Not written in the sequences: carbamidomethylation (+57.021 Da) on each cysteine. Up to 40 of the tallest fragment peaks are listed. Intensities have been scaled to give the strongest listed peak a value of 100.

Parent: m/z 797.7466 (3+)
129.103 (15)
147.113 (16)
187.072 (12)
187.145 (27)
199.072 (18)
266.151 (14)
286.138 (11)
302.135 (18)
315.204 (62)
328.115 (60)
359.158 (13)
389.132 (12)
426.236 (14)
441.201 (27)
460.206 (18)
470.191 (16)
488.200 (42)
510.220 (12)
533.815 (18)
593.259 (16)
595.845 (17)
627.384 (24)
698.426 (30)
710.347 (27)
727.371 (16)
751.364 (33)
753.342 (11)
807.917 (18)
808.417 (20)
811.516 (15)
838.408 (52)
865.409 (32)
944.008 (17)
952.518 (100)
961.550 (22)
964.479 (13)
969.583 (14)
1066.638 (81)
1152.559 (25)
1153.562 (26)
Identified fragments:
147.113,y1
315.204,y3
627.384,y6
698.426,y7
811.516,y8
969.583,y10
1066.638,y11
533.815,y11^2
952.518,y20^2
302.135,b3
359.158,b4
488.200,b5
753.342,b8
129.103,y1-H2O
426.236,y4-NH3
944.008,y20-NH3^2
470.191,b5-H2O
460.206,a5
187.072,internal GE
266.151,internal PPA
286.138,internal VGE
Suggested sequence: SDVGEPPASTGAQQPSALAALQPAK (fairly high, 90%)
Mods: none; Calculated monoisotopic mass: 2390.2078 Da; Precursor mass error: +4.3 ppm; Cleavages seen: 11 of 24; Protein: Serine/arginine repetitive matrix protein 2 (SRRM2, Q9UQ35); Measured neutral mass: 2390.218 Da

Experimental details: The sample was taken from Homo sapiens. Ion dissociation was performed by HCD.